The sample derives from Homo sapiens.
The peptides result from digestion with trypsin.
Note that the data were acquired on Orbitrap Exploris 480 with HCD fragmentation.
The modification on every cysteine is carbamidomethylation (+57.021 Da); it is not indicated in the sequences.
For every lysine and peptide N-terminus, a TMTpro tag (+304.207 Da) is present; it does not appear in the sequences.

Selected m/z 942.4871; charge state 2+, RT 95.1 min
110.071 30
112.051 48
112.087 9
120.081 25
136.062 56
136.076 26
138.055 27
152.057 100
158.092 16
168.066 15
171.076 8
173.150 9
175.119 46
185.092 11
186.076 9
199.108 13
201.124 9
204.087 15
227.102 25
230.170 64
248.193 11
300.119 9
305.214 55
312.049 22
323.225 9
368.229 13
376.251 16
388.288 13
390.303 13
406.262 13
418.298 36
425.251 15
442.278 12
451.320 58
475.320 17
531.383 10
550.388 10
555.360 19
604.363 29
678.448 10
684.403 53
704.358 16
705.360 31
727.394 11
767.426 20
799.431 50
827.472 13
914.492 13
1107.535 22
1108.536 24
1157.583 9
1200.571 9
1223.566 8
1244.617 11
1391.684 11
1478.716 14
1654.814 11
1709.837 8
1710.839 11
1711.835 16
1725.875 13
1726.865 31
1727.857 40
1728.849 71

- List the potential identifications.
  TSFSVGSDDELGPIR
Confidence: confident, 99%

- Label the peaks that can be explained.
  cleaved tag 305.214, y6 684.403, y7 799.431, y1 175.119, F immonium 120.081, y5 555.360, y1-NH3 158.092, y4-NH3 425.251, y14 1478.716, b1 406.262, y3-NH3 368.229, y4 442.278, y13 1391.684, b4 727.394, y12 1244.617, b9 1200.571, y11 1157.583, R-NH3 immonium 112.087

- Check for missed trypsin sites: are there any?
  Missed sites: 0.

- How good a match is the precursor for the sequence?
  Computed m/z 942.4871, giving 0.0 ppm error.

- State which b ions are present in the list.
  b1, b4 and b9.